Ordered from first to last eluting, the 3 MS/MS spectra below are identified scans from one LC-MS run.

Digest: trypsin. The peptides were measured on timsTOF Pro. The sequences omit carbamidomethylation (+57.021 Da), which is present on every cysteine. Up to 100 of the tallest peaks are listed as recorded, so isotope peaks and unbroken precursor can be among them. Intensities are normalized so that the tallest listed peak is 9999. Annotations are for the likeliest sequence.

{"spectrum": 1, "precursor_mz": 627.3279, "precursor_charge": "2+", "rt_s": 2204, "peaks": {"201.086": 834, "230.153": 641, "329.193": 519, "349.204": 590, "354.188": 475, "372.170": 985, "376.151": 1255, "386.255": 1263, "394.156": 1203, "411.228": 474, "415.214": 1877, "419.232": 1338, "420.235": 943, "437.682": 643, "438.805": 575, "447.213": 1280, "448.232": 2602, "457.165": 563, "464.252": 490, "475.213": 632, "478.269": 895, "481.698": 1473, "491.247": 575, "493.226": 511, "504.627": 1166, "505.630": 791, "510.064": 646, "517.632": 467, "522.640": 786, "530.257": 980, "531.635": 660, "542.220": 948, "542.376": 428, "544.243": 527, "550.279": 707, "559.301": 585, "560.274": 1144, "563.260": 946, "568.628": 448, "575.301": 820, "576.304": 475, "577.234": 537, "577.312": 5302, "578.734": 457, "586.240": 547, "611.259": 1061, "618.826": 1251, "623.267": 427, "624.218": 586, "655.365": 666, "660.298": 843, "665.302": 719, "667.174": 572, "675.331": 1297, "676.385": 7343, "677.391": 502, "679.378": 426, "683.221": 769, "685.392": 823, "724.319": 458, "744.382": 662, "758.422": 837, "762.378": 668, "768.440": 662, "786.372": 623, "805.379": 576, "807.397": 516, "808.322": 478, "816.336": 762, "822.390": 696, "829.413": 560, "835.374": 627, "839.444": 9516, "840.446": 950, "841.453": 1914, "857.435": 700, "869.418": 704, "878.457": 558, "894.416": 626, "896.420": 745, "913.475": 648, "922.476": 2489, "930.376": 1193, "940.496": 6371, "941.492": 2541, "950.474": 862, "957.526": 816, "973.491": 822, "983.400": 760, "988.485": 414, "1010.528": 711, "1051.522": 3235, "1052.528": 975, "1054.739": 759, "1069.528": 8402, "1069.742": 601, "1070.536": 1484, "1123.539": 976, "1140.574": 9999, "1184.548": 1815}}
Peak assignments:
mz,ion
1140.574,y10
839.444,y7
1069.528,y9
676.385,y6
940.496,y8
577.312,y5
1051.522,y9-H2O
941.492,y8 isotope
922.476,y8-H2O
415.214,b4
1070.536,y9 isotope
618.826,precursor-NH3^2
394.156,internal-ETY
560.274,b5-H2O
1123.539,y10-NH3
1052.528,y9-H2O isotope
840.446,y7 isotope
201.086,internal-AE
349.204,y3
559.301,y5-H2O
491.247,internal-YVEV
493.226,internal-ETYV
677.391,y6 isotope
988.485,b9-H2O
Proposed sequence: IAETYVEVTTK, 99%

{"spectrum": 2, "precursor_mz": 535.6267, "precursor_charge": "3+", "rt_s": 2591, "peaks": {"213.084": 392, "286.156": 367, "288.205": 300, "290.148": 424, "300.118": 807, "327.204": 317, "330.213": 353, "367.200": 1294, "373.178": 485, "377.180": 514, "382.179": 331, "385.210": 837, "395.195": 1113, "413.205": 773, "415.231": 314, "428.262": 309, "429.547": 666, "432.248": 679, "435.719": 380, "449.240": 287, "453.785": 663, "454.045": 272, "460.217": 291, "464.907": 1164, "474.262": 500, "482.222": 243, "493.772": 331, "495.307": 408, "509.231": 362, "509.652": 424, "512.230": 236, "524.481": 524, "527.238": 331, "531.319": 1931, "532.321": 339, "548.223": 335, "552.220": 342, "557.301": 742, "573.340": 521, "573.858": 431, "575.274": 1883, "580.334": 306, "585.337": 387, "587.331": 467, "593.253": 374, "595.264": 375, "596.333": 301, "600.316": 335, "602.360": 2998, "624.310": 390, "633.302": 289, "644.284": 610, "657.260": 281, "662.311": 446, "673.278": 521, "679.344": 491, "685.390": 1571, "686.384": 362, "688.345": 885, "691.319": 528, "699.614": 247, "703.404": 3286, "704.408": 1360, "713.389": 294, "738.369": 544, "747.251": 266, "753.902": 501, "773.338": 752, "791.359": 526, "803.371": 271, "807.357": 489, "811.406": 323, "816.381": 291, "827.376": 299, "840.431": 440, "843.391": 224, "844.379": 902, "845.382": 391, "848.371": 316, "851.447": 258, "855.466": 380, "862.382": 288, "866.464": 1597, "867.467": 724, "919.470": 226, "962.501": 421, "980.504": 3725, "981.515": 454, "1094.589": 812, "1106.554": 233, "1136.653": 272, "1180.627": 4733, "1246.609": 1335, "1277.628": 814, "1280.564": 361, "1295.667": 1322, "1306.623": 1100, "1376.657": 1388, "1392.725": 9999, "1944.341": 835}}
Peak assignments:
mz,ion
1392.725,y12
1180.627,y10
980.504,y8
703.404,y6
602.360,y5
531.319,y4
866.464,y7
685.390,y6-H2O
704.408,y6 isotope
1295.667,y11
464.907,y12^3
688.345,y12-NH3^2
1277.628,y11-H2O
300.118,internal-PDS
867.467,y7 isotope
432.248,y3
981.515,y8 isotope
962.501,y8-H2O
213.084,internal-PD
585.337,y5-NH3
686.384,y6-NH3
532.321,y4 isotope
527.238,internal-PDSIN
415.231,y3-NH3
Proposed sequence: VLPDSINYTAVERK, 99%

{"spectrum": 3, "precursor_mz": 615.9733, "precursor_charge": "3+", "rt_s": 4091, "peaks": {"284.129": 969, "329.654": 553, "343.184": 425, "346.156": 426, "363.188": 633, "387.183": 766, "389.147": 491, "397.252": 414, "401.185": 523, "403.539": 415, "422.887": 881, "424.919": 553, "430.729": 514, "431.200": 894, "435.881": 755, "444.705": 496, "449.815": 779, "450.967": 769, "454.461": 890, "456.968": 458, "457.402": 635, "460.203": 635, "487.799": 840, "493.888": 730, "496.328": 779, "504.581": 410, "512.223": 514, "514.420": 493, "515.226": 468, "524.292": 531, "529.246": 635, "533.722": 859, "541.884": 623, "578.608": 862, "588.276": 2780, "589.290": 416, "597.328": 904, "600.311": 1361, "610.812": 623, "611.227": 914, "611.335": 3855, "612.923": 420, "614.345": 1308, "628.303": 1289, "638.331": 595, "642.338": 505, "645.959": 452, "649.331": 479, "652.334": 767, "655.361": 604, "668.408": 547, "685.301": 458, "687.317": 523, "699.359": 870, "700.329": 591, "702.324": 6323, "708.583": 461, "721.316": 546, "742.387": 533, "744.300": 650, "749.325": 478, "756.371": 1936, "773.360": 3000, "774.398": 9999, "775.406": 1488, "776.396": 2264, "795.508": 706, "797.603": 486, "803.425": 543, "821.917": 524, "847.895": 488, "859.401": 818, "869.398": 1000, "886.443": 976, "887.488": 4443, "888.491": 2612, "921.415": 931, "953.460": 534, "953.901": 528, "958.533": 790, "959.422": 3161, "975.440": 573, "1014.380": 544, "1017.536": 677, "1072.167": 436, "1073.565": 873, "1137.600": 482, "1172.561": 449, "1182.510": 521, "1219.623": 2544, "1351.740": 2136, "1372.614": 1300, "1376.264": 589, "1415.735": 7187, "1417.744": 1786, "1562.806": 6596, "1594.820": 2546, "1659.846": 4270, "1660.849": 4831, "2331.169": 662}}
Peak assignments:
mz,ion
1415.735,y12
1562.806,y13
702.324,internal-PFPVM[+15.9949]N
1660.849,y14 isotope
887.488,y7
1659.846,y14
959.422,b9
888.491,y7 isotope
1219.623,y10
1351.740,y12-CH4SO
284.129,b3
431.200,b4
699.359,y12-H2O^2
958.533,y8
496.328,y4
529.246,internal-PVM[+15.9949]NA
821.917,y14-NH3^2
515.226,internal-YDVH
397.252,y3
Proposed sequence: ADPFPVM[+15.9949]NAIYDVHIK, 99%